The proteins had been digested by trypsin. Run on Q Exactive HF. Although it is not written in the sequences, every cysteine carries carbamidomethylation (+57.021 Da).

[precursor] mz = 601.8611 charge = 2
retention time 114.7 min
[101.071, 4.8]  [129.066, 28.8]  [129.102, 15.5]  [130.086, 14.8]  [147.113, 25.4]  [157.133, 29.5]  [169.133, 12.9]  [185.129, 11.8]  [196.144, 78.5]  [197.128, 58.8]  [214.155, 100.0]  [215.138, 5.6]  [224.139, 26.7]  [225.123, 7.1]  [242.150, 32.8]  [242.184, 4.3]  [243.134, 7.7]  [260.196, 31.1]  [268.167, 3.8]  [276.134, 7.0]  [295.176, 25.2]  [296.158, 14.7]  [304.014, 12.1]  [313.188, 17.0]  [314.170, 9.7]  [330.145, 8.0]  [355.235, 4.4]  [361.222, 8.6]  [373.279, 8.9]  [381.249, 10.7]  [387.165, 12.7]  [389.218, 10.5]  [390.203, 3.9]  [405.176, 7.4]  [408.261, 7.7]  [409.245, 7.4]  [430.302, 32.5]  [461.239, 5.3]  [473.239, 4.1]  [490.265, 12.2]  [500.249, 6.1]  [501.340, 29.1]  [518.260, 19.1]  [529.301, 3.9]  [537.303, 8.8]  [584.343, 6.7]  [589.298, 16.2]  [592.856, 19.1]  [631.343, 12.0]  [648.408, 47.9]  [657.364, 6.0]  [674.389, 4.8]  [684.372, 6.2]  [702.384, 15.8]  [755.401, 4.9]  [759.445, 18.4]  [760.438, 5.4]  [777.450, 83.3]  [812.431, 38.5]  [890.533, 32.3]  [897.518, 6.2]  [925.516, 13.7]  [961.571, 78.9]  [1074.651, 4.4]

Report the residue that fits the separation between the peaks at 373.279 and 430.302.
It works out to 57.023, which fits glycine (G) (residue mass 57.021).

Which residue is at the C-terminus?
Lysine, written K.

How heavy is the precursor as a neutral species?
1201.708 Da, i.e. (m/z − 1.00728) × 2.

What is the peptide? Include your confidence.
QIAIEFAGLLK, 0.99

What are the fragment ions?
{"214.155": "a2", "777.450": "y7", "961.571": "y9", "648.408": "y6", "812.431": "b8-H2O", "242.150": "b2", "430.302": "y4", "890.533": "y8", "260.196": "y2", "157.133": "internal-IA-CO", "501.340": "y5", "129.066": "internal-AG", "224.139": "b2-H2O", "147.113": "y1", "295.176": "b3-H2O", "592.856": "prec-H2O^2", "759.445": "y7-H2O", "313.188": "b3", "702.384": "b6", "129.102": "y1-H2O", "130.086": "y1-NH3", "296.158": "b3-NH3", "925.516": "b9-H2O", "185.129": "internal-IA", "389.218": "internal-FAGL", "314.170": "internal-AIE", "373.279": "y3", "537.303": "b5-H2O", "243.134": "internal-IE", "408.261": "b4-H2O", "409.245": "b4-NH3", "405.176": "internal-EFAG", "225.123": "b2-NH3", "276.134": "internal-FAG", "684.372": "b6-H2O", "215.138": "internal-IE-CO", "461.239": "internal-AIEF", "755.401": "b7-H2O", "674.389": "a6", "101.071": "a1", "355.235": "internal-AGLL", "1074.651": "y10", "242.184": "y2-H2O", "390.203": "internal-IEF"}

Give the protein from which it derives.
Large ribosomal subunit protein uL18 (rplR, A0AAI8MM60), residues 74 to 84.

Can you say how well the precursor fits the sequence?
+0.5 ppm, based on a calculated m/z of 601.8608.

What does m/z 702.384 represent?
Peak at m/z 702.384, assigned b6: the first 6 residues (QIAIEF), charge 1+.

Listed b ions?
b2, b3 and b6.